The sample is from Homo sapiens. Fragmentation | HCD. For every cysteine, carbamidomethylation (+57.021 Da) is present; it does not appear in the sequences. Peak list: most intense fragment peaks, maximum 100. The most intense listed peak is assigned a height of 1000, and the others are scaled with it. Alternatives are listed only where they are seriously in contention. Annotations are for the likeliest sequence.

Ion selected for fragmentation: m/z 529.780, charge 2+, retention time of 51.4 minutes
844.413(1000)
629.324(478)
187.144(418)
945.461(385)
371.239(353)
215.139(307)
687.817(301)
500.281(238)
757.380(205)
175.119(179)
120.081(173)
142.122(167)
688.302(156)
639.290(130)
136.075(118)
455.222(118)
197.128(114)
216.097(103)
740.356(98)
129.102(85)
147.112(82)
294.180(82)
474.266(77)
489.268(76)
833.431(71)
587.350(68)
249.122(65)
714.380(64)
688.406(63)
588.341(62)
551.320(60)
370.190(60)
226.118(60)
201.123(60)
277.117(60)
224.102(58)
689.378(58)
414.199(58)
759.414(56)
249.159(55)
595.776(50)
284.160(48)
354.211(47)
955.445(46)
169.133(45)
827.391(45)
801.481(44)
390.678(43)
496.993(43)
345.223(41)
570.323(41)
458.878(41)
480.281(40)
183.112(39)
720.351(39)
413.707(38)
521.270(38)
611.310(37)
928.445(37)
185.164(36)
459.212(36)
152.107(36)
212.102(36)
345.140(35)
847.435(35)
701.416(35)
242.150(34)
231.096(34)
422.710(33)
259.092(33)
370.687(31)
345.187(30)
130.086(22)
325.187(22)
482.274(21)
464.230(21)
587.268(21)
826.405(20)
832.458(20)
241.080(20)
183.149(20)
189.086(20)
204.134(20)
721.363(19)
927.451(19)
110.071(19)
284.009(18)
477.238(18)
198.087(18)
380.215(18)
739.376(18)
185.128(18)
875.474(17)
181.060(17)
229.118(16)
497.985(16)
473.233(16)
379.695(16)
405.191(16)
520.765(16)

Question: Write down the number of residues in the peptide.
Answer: It has 9 residues.

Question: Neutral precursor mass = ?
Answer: In daltons, 1057.545, from (m/z − 1.00728) × 2.

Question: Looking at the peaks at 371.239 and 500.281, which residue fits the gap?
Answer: The observed gap, 129.042, agrees with the residue mass of glutamate (E), 129.043.

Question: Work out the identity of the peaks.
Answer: 175.119 y_1, 187.144 a_2, 189.086 int(TS), 197.128 b_2-H2O, 198.087 int(SQ-H2O), 215.139 b_2, 216.097 int(SQ), 231.096 int(EE-CO), 241.080 int(EE-H2O), 259.092 int(EE), 284.160 b_3-H2O, 345.140 int(SQE), 354.211 y_3-NH3, 370.190 y_6-H2O²⁺, 371.239 y_3, 413.707 y_7-H2O²⁺, 414.199 y_7-NH3²⁺, 422.710 y_7²⁺, 464.230 y_8-H2O²⁺, 473.233 y_8²⁺, 482.274 y_4-H2O, 500.281 y_4, 520.765 precursor-H2O²⁺, 611.310 y_5-H2O, 629.324 y_5, 739.376 y_6-H2O, 740.356 y_6-NH3, 757.380 y_6, 826.405 y_7-H2O, 827.391 y_7-NH3, 844.413 y_7, 927.451 y_8-H2O, 945.461 y_8

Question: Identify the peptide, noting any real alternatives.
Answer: {"ITSQEEPVR": "fairly confident"}

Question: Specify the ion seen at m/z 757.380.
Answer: Peak at m/z 757.380, assigned y_6: the last 6 residues (QEEPVR), charge 1+.

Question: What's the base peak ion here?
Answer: What appears at m/z 844.413 is y_7, namely the last 7 residues (SQEEPVR), charge 1+.

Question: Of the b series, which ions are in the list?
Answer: b2.

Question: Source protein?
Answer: CTP synthase 1 (CTPS1, P17812), residues 345 to 353.